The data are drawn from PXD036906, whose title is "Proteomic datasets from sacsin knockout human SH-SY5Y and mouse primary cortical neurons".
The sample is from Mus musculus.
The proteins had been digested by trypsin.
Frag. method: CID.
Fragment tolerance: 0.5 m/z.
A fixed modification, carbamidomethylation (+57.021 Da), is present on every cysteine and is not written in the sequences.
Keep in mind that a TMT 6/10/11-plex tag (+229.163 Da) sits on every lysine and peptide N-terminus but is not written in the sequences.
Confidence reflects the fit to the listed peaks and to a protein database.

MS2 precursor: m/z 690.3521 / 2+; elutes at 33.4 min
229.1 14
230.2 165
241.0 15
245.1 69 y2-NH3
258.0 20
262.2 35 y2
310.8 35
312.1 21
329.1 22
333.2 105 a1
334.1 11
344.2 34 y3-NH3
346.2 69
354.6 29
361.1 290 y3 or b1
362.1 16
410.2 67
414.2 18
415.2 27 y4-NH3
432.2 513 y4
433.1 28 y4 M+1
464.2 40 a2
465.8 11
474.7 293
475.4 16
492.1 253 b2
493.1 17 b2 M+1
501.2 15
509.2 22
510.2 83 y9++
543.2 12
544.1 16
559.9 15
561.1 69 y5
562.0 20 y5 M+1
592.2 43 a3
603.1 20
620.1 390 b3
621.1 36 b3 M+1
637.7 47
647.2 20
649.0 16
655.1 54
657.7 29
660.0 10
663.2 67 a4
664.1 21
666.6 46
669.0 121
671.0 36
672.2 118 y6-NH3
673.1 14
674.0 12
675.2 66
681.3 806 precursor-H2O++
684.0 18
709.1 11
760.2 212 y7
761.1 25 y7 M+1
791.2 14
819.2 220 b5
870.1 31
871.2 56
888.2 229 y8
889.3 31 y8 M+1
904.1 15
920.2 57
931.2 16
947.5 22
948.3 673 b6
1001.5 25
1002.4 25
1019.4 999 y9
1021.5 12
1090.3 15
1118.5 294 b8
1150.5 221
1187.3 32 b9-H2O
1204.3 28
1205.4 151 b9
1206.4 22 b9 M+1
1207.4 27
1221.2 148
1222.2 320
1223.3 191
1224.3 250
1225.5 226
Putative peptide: MMQAQEAVSR (0.99)
Modified residues: only the fixed ones
Chemical formula: C53[13C]4H99N16[15N]O18S2
Calculated monoisotopic mass: 1378.6900 Da
Mass error: -0.3 ppm
Matched intensity: 65%
Cleavages seen: 7 of 9
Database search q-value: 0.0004
Residues the ladder does not order: A4-Q5, A7-V8